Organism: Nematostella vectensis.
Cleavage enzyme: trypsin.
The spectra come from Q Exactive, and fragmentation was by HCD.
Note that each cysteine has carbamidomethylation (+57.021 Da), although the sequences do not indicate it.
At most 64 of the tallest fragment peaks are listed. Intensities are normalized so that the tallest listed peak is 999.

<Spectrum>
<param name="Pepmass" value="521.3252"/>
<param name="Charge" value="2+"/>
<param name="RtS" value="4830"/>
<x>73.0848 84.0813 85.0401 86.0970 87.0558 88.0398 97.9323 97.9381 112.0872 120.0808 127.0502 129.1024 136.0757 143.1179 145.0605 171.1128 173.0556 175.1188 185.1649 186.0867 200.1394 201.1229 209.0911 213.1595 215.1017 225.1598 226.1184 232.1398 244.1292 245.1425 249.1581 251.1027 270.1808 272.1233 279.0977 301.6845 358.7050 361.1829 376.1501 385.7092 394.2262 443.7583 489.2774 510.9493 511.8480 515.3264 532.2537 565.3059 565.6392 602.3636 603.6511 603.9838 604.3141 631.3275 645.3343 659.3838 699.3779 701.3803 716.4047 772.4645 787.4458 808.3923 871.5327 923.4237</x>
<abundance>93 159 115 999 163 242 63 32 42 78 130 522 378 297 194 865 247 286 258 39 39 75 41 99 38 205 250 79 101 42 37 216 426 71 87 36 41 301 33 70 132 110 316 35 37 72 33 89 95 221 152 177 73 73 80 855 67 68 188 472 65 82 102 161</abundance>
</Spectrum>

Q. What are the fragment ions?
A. 175.1188 (y1 +R) | 232.1398 (y2 +G) | 515.3264 (y5 +GLI) | 602.3636 (y6 +S) | 301.6845 (y6²⁺) | 659.3838 (y7 +G) | 772.4645 (y8 +I) | 871.5327 (y9 +V) | 171.1128 (b2 +VA) | 270.1808 (b3 +V) | 143.1179 (a2) | 127.0502 (int GS-H2O) | 145.0605 (int GS) | 185.1649 (int VI-CO) | 213.1595 (int VI) | 86.0970 (immonium L/I) | 112.0872 (immonium R-NH3)

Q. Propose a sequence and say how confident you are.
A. VAVIGSGLIGR (99%)
Likely interfering peptide: DGVDYIRPYDVANLKGER [z=4] - 173.0556 (b2) | 272.1233 (b3) | 361.1829 (y3) | 489.2774 (y4) | 716.4047 (y6) | 787.4458 (y7)